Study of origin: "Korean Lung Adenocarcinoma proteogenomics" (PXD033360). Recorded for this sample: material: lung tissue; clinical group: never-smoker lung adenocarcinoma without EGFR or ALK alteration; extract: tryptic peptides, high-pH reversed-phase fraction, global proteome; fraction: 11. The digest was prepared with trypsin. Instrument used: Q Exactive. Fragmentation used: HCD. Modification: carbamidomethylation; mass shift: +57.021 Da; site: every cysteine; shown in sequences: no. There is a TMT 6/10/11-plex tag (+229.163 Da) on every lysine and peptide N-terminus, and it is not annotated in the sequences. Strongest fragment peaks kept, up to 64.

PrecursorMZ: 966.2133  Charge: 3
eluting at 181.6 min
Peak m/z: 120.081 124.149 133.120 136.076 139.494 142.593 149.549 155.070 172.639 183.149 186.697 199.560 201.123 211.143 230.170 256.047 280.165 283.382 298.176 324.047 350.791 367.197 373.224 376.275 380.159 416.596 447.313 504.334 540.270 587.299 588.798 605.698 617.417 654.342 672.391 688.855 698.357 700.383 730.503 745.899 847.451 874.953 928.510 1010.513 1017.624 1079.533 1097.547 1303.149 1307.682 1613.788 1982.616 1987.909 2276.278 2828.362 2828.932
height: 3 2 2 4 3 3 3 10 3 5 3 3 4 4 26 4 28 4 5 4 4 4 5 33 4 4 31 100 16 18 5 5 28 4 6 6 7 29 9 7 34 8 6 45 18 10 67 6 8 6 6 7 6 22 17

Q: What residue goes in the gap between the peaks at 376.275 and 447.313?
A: Gap 71.038: alanine (A), residue mass 71.037.

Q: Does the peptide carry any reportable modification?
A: No reportable modification.

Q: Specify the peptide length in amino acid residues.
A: 23 residues long.

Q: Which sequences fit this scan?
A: ENNIFYSPISITSALGMVLLGAK
Posterior probability: 0.99

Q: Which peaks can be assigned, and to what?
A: 120.081 = Imm-F, 136.076 = Imm-Y, 183.149 = internal PI-CO, 201.123 = internal IS, 211.143 = internal PI, 230.170 = whole tag, 280.165 = internal SPI-H2O, 298.176 = internal SPI, 376.275 = y1+, 447.313 = y2+, 504.334 = y3+, 587.299 = b3+, 617.417 = y4+, 672.391 = a4+, 700.383 = b4+, 730.503 = y5+, 847.451 = b5+, 1010.513 = b6+, 1017.624 = y8+, 1079.533 = b7-H2O+, 1097.547 = b7+, 1307.682 = b9+

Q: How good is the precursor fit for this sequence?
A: m/z calculated: 966.2135. Resulting error: -0.2 ppm.